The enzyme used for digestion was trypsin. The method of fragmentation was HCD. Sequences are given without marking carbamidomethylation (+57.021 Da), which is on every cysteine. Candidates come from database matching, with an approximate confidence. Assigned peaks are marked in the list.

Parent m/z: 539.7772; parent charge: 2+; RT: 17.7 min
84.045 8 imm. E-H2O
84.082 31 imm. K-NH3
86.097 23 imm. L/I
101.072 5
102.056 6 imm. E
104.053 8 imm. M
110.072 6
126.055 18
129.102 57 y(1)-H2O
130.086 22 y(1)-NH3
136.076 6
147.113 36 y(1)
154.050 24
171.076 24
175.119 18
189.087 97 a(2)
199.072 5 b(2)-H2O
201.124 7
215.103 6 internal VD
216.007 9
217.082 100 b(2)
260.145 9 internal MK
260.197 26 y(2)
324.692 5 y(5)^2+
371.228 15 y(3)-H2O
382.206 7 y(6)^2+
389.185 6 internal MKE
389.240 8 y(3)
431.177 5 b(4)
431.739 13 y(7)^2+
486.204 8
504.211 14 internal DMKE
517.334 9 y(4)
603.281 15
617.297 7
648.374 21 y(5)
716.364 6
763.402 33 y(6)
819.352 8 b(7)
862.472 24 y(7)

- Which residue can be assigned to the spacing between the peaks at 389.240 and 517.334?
  The observed gap, 128.094, agrees with the residue mass of lysine (K), 128.095.

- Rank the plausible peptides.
  1. SEVDMKEIK, probability 99%

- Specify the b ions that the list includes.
  b2, b4 and b7.

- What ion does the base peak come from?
  m/z 217.082 is labelled b(2), which refers to the first 2 residues (SE), charge 1+.